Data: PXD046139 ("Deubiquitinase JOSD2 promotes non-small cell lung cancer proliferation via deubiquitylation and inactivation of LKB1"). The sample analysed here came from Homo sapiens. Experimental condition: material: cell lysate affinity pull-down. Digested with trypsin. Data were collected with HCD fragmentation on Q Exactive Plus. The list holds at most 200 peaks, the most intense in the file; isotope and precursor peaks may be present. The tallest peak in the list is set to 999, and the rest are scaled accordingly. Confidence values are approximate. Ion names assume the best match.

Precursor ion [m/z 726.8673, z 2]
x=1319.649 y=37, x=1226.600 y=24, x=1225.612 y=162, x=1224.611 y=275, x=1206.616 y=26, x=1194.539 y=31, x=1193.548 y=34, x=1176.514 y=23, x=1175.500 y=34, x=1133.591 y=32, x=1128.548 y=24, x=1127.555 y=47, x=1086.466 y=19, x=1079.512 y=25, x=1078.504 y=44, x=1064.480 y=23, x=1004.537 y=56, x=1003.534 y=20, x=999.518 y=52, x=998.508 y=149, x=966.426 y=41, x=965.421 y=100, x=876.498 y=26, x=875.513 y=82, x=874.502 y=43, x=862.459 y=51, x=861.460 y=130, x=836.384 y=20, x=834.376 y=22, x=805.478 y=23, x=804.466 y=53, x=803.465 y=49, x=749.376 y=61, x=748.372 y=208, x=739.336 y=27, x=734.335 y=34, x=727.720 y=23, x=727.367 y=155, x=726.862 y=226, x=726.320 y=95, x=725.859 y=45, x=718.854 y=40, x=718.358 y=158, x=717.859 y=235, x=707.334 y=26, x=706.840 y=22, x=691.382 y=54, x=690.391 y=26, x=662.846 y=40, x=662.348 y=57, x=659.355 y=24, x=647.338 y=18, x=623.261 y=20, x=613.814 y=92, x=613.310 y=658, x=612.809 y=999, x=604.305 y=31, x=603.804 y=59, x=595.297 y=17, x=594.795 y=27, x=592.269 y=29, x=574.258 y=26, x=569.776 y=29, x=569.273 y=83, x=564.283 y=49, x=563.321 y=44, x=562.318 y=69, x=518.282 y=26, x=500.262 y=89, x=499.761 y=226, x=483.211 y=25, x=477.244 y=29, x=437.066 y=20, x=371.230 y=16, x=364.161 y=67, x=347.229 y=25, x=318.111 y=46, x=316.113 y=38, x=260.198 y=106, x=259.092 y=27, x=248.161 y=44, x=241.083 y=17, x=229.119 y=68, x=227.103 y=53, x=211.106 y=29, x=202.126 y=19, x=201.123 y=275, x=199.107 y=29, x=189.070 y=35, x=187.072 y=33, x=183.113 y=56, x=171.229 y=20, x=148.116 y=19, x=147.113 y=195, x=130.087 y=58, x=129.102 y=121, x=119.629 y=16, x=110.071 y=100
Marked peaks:
| m/z | ion |
|---|---|
| 147.11 | y1+ +K |
| 260.20 | y2+ +L |
| 518.28 | y4+ +EE |
| 748.37 | y6+ +TE |
| 861.46 | y7+ +I |
| 998.51 | y8+ +H |
| 499.76 | y8++ |
| 1127.56 | y9+ +E |
| 564.28 | y9++ |
| 1224.61 | y10+ +P |
| 612.81 | y10++ |
| 662.35 | y11++ +V |
| 229.12 | b2+ +EV |
| 592.27 | b5+ +PEH |
| 1064.48 | b9+ |
| 1193.55 | b10+ +E |
| 129.10 | y1-H2O+ |
| 130.09 | y1-NH3+ |
| 371.23 | y3-H2O+ |
| 1206.62 | y10-H2O+ |
| 603.80 | y10-H2O++ |
| 211.11 | b2-H2O+ |
| 574.26 | b5-H2O+ |
| 201.12 | a2+ |
| 717.86 | prec-H2O++ |
| 726.86 | prec++ |
| 199.11 | int. PE-CO |
| 227.10 | int. PE |
| 241.08 | int. EE-H2O |
| 259.09 | int. EE |
| 364.16 | int. PEH |
| 477.24 | int. PEHI |
| 707.33 | int. PEHITE |
| 110.07 | imm(H) |
| 148.12 | y1+ isotope |
| 202.13 | a2+ isotope |
| 500.26 | y8++ isotope |
| 604.31 | y10-H2O++ isotope |
| 613.31 | y10++ isotope |
| 613.81 | y10++ 2nd isotope |
| 662.85 | y11++ isotope |
| 718.36 | prec-H2O++ isotope |
| 718.85 | prec-H2O++ 2nd isotope |
| 727.37 | prec++ isotope |
| 749.38 | y6+ isotope |
| 862.46 | y7+ isotope |
| 999.52 | y8+ isotope |
| 1128.55 | y9+ isotope |
| 1225.61 | y10+ isotope |
Top hit: EVPEHITEEELK
Match confidence: very strong
Formula: C63H101N15O24
Theoretical neutral mass: 1451.7144 Da
Precursor error: +3.9 ppm
Share of listed intensity explained: 76%
Bonds covered: 10 of 11
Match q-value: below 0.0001
Source protein: tRNA methyltransferase 10 homolog C (TRMT10C, Q7L0Y3)
Residues: 107-118
Taxon: Homo sapiens
Neutral mass: 1451.720 Da
Order taken from the database: T7-E8